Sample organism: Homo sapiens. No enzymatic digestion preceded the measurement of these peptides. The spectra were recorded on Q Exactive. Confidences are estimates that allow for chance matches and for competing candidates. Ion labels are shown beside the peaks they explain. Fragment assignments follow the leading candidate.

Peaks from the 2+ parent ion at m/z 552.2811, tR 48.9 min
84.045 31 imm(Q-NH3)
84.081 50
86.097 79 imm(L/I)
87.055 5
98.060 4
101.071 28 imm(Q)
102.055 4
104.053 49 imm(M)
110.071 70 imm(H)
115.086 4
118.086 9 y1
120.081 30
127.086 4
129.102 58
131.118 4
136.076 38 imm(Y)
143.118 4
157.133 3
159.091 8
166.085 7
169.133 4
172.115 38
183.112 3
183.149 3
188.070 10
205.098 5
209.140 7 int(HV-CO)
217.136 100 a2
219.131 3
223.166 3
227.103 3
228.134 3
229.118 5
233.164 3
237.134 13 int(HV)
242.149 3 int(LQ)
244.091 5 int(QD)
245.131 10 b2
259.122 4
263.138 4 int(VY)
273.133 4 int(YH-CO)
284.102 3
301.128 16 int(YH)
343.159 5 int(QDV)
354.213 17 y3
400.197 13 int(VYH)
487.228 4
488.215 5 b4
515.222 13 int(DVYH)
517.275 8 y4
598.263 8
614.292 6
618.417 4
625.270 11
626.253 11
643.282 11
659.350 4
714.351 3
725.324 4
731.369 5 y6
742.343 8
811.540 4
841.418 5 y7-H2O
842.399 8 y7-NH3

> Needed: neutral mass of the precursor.
The expression (m/z − 1.00728) × 2 evaluates to 1102.548 Da.

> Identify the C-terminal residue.
Valine (V)

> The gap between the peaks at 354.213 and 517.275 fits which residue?
The gap amounts to 163.062; the matching residue is tyrosine (Y) at residue mass 163.063.

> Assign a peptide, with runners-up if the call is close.
MLQDVYHVV
Certainty: confident

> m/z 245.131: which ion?
The peak at m/z 245.131 is assigned to b2, which represents the first 2 residues (ML), charge 1+.

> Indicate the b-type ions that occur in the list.
b2 and b4.

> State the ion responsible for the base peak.
Ion: a2. m/z: 217.136. Corresponds to the first 2 residues (ML), charge 1+, minus CO.

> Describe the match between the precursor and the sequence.
We calculate m/z 552.2813, so the error is -0.4 ppm.